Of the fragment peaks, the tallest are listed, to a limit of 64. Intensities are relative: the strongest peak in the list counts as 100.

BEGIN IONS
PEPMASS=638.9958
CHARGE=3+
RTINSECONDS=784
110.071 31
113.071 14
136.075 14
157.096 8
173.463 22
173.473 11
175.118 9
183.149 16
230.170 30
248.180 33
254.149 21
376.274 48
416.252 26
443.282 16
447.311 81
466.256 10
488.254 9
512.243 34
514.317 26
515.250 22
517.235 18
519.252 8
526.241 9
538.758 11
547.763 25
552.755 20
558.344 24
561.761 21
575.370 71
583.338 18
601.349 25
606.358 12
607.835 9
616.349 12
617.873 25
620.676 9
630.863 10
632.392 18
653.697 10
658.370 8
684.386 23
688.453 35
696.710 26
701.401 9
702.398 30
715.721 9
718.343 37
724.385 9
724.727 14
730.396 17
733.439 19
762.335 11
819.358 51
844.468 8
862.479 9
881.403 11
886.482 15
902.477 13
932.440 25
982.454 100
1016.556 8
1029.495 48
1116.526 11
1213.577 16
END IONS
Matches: {"(tmt)-AAAASTPSPLGNEEQSR": "very high"}
Calculated mass: 1913.9646 Da
Intensity explained: 28%
Backbone bonds with an ion: 11 of 16
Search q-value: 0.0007
Protein: Uncharacterized protein (CTHT_0006680, G0RYH2)
Protein's organism: Chaetomium thermophilum
Order taken from the database: A1-A3, N12-E13, E14-S16
Ions assigned: {"y7": 819.358, "y9": 1029.495, "b6": 702.398, "tag ion": 230.170, "b4": 514.317, "y8": 932.440, "b5": 601.349, "b6-H2O": 684.386, "y9++": 515.250, "b5-H2O": 583.338, "y11": 1213.577, "b3": 443.282, "b8": 886.482, "y10": 1116.526, "y6": 762.335, "y1": 175.118, "y4": 519.252}

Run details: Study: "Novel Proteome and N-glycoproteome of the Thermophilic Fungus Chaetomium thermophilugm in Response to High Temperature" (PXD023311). Taxon: Thermochaetoides thermophila. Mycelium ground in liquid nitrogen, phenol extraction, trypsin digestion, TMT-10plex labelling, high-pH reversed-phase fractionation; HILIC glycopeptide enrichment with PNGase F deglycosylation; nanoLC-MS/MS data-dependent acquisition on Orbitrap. Protease used: trypsin. Instrument: Q Exactive Plus; fragmentation: HCD.